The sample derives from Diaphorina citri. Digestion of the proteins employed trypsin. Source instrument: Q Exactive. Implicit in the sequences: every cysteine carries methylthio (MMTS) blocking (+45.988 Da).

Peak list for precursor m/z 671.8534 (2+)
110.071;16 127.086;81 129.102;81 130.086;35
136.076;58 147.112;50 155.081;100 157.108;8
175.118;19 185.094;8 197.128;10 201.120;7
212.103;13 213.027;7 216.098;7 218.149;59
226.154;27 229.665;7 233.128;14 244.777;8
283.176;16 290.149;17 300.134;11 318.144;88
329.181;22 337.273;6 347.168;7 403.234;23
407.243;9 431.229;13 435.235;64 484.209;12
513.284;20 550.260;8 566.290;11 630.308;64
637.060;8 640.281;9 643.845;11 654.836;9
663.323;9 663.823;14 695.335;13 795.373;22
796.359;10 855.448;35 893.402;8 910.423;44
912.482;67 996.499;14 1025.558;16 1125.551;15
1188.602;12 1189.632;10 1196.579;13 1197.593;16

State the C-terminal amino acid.
Lysine (K)

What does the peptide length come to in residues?
Residues: 13.

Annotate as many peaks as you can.
147.11: y1 | 218.15: y2 | 630.31: y6 | 855.45: y8 | 912.48: y9 | 1025.56: y10 | 513.28: y10²⁺ | 155.08: b2 | 318.14: b3 | 431.23: b4 | 996.50: b10 | 1125.55: b11 | 1196.58: b12 | 129.10: y1-H2O | 130.09: y1-NH3 | 201.12: y2-NH3 | 329.18: y3-H2O | 300.13: b3-H2O | 127.09: a2 | 290.15: a3 | 403.23: a4 | 226.15: PK internal | 283.18: GPK internal | 136.08: immonium Y | 1197.59: b12+i

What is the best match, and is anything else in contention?
GPYLGPKPADEAK
Certainty: firm